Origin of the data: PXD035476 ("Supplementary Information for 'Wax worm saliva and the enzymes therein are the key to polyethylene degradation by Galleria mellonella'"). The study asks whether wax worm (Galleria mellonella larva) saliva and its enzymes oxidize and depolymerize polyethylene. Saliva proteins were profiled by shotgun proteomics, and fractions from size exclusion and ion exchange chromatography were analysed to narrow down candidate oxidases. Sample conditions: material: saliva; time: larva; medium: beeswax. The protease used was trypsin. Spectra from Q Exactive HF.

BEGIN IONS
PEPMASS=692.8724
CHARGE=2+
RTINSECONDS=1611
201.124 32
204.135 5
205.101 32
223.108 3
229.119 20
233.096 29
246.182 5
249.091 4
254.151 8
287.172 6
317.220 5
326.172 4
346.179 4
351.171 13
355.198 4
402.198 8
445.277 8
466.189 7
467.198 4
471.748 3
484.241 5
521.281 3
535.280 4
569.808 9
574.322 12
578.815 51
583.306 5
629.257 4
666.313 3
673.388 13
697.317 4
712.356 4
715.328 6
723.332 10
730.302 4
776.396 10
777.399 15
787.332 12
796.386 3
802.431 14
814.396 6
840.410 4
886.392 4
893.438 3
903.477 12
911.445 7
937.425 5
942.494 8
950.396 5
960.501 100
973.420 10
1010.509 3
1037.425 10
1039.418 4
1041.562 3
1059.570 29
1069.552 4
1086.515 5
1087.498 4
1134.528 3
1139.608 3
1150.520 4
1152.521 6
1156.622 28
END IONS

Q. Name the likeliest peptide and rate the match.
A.
  VEPVGTEVEQAVK: very strong

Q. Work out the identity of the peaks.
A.
| m/z | ion |
|---|---|
| 246.182 | y2 |
| 317.220 | y3 |
| 445.277 | y4 |
| 574.322 | y5 |
| 673.388 | y6 |
| 802.431 | y7 |
| 903.477 | y8 |
| 960.501 | y9 |
| 1059.570 | y10 |
| 1156.622 | y11 |
| 578.815 | y11^2 |
| 229.119 | b2 |
| 326.172 | b3 |
| 583.306 | b6 |
| 712.356 | b7 |
| 942.494 | y9-18 |
| 471.748 | y9-18^2 |
| 1041.562 | y10-18 |
| 521.281 | y10-18^2 |
| 569.808 | y11-18^2 |
| 201.124 | a2 |
| 254.151 | int. PVG |
| 355.198 | int. PVGT |
| 484.241 | int. PVGTE |